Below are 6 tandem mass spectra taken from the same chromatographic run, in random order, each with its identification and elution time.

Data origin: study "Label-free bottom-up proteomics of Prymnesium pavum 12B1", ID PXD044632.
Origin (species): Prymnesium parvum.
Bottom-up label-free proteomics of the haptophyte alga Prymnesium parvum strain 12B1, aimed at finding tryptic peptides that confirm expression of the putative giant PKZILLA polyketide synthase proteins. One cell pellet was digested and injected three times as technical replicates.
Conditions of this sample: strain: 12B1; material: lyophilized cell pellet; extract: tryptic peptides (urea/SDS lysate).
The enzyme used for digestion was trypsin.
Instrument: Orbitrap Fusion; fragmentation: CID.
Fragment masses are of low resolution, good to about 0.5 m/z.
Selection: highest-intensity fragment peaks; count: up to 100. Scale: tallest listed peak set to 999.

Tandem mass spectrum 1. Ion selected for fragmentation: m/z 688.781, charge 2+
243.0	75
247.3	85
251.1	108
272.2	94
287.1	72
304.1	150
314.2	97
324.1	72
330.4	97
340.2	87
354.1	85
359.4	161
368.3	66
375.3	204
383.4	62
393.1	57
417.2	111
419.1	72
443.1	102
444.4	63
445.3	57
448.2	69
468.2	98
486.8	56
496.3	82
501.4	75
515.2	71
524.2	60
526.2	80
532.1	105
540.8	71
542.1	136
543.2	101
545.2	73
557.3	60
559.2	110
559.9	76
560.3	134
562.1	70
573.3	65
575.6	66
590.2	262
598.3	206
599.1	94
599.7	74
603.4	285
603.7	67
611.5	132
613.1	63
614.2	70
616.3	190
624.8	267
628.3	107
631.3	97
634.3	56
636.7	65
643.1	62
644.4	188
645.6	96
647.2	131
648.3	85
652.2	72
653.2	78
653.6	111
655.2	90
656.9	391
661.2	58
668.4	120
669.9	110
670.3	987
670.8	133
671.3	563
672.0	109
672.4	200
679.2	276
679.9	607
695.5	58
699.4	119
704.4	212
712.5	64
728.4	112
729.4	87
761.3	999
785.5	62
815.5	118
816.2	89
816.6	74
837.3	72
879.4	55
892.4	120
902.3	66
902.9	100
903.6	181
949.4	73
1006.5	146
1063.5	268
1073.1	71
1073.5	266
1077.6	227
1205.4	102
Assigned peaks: 304.1 y2, 314.2 b4, 354.1 b5-17, 419.1 y3, 468.2 b7-17, 515.2 y4-18, 573.3 y5-17, 590.2 y5, 598.3 b8-18, 616.3 b8, 624.8 y14^2+, 647.2 y6, 653.6 y15^2+, 679.9 parent-18^2+, 704.4 y7, 712.5 b10-18, 761.3 y8, 892.4 y9, 949.4 y10, 1006.5 y11, 1063.5 y12, 1073.5 b14
Peptide matches:
1. AGGQGGGMGGGGNDER (prob. 99%)
RT (min): 10.5

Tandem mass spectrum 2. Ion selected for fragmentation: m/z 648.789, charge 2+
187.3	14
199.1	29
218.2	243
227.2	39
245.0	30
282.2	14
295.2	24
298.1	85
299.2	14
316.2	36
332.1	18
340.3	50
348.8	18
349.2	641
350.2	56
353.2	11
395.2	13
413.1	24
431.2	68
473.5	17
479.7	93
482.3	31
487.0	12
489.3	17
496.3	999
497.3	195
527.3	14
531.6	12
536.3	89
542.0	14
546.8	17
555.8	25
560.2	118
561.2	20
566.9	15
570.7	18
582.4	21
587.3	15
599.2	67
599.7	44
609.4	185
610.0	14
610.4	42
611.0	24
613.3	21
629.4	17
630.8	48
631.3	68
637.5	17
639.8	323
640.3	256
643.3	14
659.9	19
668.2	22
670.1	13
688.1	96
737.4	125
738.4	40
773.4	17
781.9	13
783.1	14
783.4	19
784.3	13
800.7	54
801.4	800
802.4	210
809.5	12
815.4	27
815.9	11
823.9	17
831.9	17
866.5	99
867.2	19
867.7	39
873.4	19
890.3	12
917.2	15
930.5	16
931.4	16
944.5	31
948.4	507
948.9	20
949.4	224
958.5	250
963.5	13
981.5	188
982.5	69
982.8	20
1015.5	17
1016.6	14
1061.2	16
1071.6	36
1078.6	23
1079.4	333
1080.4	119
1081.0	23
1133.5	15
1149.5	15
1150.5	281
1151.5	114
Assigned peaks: 218.2 y2, 298.1 b3-18, 316.2 b3, 349.2 y3, 350.2 y3 isotope, 413.1 b4-18, 431.2 b4, 482.3 y8-18^2+, 496.3 y4, 497.3 y4 isotope, 555.8 y9^2+, 560.2 b5, 561.2 b5 isotope, 609.4 y5, 639.8 parent-18^2+, 688.1 b6, 737.4 y6, 738.4 y6 isotope, 801.4 b7, 802.4 b7 isotope, 866.5 y7, 948.4 b8, 981.5 y8, 982.5 y8 isotope, 1079.4 b9, 1080.4 b9 isotope, 1150.5 b10, 1151.5 b10 isotope
Peptide matches:
1. (+42.01)-GSEDEQIFMAK (prob. 99%)
RT (min): 84.8

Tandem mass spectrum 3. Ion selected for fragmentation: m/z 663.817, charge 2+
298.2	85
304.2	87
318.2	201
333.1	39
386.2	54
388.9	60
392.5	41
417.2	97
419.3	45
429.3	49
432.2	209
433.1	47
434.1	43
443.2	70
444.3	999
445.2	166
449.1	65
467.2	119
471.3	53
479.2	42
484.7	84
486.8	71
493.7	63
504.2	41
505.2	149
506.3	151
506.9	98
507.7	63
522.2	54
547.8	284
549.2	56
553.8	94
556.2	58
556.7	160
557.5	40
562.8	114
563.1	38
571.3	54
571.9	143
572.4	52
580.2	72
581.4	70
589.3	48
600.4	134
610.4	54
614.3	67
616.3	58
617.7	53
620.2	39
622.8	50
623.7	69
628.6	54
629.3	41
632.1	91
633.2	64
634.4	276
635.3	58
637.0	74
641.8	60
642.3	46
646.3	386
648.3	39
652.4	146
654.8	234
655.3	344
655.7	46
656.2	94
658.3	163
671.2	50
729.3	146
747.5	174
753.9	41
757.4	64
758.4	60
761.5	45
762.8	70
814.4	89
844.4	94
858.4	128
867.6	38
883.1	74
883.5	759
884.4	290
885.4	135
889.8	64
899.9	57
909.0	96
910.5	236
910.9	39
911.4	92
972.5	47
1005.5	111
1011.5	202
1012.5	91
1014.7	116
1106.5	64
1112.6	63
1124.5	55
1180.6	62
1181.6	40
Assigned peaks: 318.2 b3, 417.2 b4, 432.2 y3, 433.1 y3 isotope, 562.8 y9^2+, 580.2 b5, 616.3 y5-18, 634.4 y5, 635.3 y5 isotope, 655.3 parent-18^2+, 747.5 y6, 910.5 y7, 1124.5 y9, 1180.6 b10, 1181.6 b10 isotope
Peptide matches:
1. AMDVYLSDREK (prob. 99%)
RT (min): 48.0

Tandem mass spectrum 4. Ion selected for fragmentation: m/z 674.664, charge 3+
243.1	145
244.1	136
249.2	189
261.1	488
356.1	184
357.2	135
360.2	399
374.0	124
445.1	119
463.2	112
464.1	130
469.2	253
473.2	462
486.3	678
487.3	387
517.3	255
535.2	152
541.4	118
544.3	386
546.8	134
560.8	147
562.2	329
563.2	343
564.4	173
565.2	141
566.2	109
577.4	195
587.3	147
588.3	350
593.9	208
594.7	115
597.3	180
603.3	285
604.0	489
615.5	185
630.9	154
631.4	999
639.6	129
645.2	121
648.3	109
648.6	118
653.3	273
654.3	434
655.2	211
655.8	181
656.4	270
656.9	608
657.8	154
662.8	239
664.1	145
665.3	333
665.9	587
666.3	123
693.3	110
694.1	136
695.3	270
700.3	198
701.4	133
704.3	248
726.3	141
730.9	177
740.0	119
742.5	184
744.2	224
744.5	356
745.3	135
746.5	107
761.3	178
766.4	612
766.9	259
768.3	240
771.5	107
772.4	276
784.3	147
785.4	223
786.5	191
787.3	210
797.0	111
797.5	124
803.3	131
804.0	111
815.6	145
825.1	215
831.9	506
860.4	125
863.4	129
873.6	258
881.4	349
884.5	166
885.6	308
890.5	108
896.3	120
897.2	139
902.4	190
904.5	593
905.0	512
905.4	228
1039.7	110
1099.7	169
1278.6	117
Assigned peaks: 243.1 b2, 261.1 y2, 356.1 b3-18, 360.2 y3, 473.2 y4, 486.3 b9-18^2+, 517.3 y9^2+, 544.3 y5, 560.8 y10^2+, 597.3 b5-18, 630.9 b11-18^2+ or y12-18^2+, 631.4 y6, 704.3 y13^2+, 726.3 b6-18, 740.0 b13^2+, 744.5 y7, 766.4 b14-18^2+, 825.1 y15^2+, 831.9 b15^2+, 873.6 y8, 881.4 b16^2+, 890.5 y16^2+, 902.4 b8, 1278.6 b11 or y12
Peptide matches:
1. EIMLQEASSC(+57.02)ELSALVNK (prob. 99%)
RT (min): 104.6

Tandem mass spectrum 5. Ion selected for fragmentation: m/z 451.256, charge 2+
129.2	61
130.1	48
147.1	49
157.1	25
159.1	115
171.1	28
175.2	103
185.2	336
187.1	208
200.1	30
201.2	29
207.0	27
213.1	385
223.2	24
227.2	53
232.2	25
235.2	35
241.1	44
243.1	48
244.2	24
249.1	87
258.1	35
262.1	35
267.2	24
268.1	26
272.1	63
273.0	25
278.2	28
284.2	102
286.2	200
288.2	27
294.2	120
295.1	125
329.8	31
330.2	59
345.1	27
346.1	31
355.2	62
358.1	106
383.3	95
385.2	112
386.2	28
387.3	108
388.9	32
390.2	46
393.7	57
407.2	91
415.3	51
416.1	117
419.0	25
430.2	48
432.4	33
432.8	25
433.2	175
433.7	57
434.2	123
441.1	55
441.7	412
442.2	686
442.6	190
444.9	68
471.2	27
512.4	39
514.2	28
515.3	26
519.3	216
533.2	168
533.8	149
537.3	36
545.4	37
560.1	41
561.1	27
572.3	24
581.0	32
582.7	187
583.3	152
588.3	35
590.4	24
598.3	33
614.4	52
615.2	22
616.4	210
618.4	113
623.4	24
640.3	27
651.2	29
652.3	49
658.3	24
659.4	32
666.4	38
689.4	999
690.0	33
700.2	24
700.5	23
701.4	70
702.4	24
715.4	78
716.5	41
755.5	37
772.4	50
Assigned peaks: 157.1 y1-18, 175.2 y1, 185.2 a2, 213.1 b2, 262.1 y2, 284.2 b3, 383.3 b4, 390.2 y3, 442.2 parent-18^2+, 512.4 b5, 519.3 y4, 618.4 y5, 623.4 b6-17, 689.4 y6
Peptide matches:
1. IVAVEQSR (prob. 99%)
RT (min): 22.7

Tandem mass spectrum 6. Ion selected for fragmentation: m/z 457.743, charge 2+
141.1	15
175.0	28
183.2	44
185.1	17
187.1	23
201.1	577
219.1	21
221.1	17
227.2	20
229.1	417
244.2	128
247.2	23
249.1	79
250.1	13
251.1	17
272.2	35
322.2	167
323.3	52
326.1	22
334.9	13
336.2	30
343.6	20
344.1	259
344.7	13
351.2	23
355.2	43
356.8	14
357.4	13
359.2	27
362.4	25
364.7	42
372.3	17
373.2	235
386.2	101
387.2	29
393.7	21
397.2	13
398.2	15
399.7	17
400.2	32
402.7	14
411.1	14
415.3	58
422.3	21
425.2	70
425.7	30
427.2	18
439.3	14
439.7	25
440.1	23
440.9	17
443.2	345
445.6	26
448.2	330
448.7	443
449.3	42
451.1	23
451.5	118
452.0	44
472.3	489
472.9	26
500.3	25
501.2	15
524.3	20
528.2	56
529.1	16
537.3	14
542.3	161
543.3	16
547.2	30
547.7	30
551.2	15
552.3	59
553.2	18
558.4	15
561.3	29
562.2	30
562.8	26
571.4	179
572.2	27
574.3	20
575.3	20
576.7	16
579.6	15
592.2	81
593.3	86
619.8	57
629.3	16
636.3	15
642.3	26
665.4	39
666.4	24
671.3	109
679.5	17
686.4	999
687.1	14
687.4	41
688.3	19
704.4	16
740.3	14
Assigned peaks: 201.1 a2, 229.1 b2, 244.2 y2, 326.1 b3-18, 344.1 b3, 355.2 y3-18, 373.2 y3, 415.3 a4, 425.2 b4-18, 443.2 b4, 448.7 parent-18^2+, 472.3 y4, 542.3 b5, 543.3 b5 isotope, 571.4 y5, 572.2 y5 isotope, 671.3 b6, 686.4 y6
Peptide matches:
1. DLDVVEPK (prob. 99%)
RT (min): 50.6